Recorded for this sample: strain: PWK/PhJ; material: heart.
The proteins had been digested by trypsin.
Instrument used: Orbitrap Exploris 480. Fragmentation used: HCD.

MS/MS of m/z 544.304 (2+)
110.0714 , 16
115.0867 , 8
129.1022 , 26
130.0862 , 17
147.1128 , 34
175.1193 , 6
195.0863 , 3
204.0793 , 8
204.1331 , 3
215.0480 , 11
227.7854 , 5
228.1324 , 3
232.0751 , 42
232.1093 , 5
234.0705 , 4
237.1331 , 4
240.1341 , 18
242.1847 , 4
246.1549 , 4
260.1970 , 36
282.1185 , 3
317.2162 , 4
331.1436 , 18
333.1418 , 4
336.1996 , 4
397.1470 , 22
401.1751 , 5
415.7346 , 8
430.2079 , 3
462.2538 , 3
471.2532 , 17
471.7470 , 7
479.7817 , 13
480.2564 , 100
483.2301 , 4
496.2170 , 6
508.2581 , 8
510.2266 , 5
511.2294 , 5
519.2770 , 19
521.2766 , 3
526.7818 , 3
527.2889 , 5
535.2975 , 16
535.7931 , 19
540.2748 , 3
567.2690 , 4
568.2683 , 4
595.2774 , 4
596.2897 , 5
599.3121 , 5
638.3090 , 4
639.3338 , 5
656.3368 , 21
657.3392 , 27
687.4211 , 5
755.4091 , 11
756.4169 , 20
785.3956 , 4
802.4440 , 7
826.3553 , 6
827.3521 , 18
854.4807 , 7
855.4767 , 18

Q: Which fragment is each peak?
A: 147.1128 is y_1 +K; 687.4211 is y_5; 802.4440 is y_6 +D; 479.7817 is y_7(2+) +R; 401.1751 is b_3 +ERD; 599.3121 is b_5 +VV; 785.3956 is b_6 +W; 471.2532 is b_7(2+) +R; 129.1022 is y_1-H2O; 130.0862 is y_1-NH3; 462.2538 is b_7-H2O(2+); 535.2975 is parent-H2O(2+); 535.7931 is parent-NH3(2+)

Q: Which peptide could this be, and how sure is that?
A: ERDVVWRK
Assignment confidence: 99%
Likely also present: AC[+57.0215]VVHGSDLK/2 at m/z 543.27, with 232.0751 is b_2; 260.1970 is y_2; 331.1436 is b_3; 430.2079 is b_4; 519.2770 is y_5; 567.2690 is b_5; 656.3368 is y_6